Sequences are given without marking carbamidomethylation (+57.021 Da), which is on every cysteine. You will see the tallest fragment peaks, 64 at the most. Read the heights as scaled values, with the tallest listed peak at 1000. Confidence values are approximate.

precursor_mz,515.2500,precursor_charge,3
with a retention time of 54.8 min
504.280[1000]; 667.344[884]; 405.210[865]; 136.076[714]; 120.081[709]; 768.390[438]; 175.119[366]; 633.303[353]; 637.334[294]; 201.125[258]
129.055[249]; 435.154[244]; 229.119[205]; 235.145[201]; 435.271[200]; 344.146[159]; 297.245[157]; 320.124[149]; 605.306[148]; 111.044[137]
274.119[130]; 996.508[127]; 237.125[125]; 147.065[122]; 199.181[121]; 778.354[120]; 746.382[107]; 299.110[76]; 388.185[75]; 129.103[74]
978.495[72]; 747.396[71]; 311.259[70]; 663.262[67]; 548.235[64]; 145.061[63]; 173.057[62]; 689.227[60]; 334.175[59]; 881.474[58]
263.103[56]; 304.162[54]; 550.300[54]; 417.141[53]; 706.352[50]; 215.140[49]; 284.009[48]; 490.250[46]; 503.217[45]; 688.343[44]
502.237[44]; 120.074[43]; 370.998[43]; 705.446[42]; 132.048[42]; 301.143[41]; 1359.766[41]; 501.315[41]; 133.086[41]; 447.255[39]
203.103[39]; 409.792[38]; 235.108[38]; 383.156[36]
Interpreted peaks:
* 175.119 = y(1) +R
* 304.162 = y(2) +E
* 405.210 = y(3) +T
* 504.280 = y(4) +V
* 667.344 = y(5) +Y
* 334.175 = y(5)^2
* 768.390 = y(6) +T
* 881.474 = y(7) +L
* 996.508 = y(8) +D
* 173.057 = b(2) +DG
* 320.124 = b(3) +F
* 435.154 = b(4) +D
* 548.235 = b(5) +L
* 663.262 = b(6) +D
* 388.185 = y(3)-NH3
* 978.495 = y(8)-H2O
* 417.141 = b(4)-H2O
* 145.061 = a(2)
* 201.125 = internal VT
* 215.140 = internal LT
* 229.119 = internal DL
* 235.108 = internal FD-CO
* 263.103 = internal FD
* 344.146 = internal DLD
* 120.081 = imm F
* 136.076 = imm Y
Sequence: DGFDLDLTYVTER
Chance of being right: 0.99
Alternative assignments: none close
Elemental formula: C68H102N16O25
Monoisotopic mass: 1542.7202 Da
Bond coverage: 11 of 12
Order not shown by the fragments: D1-G2

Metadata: In terms of species, the sample is from Homo sapiens. The proteins were cleaved with trypsin. Fragmentation technique: HCD.